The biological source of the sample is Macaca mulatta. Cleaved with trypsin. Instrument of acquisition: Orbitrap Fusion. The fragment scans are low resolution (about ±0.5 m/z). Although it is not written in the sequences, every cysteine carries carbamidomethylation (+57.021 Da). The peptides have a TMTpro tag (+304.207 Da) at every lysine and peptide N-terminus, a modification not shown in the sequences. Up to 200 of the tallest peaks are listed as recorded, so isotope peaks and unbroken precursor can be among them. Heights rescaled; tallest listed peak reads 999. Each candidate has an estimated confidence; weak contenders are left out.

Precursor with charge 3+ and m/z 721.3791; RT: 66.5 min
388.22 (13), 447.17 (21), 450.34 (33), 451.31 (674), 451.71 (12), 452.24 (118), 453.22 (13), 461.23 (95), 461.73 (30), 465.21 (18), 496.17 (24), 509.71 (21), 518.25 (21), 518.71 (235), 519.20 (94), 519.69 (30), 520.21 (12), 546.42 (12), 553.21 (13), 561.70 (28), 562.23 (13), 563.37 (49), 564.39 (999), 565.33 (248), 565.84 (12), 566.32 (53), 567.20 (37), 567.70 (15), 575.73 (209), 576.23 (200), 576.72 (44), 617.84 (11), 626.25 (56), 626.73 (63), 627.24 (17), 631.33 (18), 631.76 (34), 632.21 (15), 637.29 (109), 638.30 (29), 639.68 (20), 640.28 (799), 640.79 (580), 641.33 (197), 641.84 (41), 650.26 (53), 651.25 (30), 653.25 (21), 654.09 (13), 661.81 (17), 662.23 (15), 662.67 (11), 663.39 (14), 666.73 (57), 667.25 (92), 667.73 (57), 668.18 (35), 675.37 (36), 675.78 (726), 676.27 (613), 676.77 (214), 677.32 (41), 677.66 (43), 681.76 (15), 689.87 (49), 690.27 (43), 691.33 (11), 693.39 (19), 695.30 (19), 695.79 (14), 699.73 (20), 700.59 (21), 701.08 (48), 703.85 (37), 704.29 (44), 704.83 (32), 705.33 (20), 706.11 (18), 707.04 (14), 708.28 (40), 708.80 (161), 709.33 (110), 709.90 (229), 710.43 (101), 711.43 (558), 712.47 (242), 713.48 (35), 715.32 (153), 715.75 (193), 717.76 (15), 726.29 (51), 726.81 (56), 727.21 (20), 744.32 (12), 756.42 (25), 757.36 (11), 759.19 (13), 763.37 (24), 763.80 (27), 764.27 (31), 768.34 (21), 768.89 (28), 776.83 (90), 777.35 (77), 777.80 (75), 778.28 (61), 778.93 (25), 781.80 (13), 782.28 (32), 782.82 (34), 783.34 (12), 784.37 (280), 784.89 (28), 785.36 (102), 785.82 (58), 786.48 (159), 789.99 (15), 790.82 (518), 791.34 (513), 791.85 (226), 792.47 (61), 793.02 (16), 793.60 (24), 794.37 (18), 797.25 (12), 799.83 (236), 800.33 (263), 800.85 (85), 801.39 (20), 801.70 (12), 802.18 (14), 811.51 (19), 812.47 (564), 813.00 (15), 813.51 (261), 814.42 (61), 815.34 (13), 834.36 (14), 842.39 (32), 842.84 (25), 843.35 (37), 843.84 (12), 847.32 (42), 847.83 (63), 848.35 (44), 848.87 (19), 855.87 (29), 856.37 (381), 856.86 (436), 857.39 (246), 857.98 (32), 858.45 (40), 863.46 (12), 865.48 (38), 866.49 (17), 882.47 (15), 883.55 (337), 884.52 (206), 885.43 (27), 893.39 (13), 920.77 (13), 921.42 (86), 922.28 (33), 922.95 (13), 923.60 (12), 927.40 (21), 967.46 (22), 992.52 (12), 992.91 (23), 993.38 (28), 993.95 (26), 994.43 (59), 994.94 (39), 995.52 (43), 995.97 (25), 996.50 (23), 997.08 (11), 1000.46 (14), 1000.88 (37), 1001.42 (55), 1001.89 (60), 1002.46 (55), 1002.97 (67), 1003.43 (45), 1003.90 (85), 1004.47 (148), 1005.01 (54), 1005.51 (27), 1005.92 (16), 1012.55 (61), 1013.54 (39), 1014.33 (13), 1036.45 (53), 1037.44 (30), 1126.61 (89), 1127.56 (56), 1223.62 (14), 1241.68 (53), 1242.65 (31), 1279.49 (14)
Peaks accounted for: 451.31 (y1 +K), 564.39 (y2 +L), 711.43 (y3 +F), 812.47 (y4 +T), 883.55 (y5 +A), 1012.55 (y6 +E), 1126.61 (y7 +N), 1241.68 (y8 +D), 637.29 (b3 +CTA), 784.37 (b4 +F), 921.42 (b5 +H), 461.23 (b5++), 1036.45 (b6 +D), 518.71 (b6++), 575.73 (b7++ +N), 640.28 (b8++ +E), 675.78 (b9++ +A), 800.33 (b11++ +TF), 856.86 (b12++ +L), 790.82 (b11-H2O++), 667.25 (b9-NH3++ or b9-H2O++), 715.75 (precursor-H2O+++), 565.33 (y2 iso1), 638.30 (b3 iso1), 712.47 (y3 iso1), 884.52 (y5 iso1), 922.28 (b5 iso1), 1013.54 (y6 iso1), 1037.44 (b6 iso1), 1127.56 (y7 iso1), 1242.65 (y8 iso1)
Call: CTAFHDNEATFLK [99%]
Mods: only the fixed ones
Chemical formula: C84[13C]14H150N20[15N]4O28S
Bond coverage: 10 of 12
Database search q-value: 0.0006
Order not fixed by the main ion series: C1-A3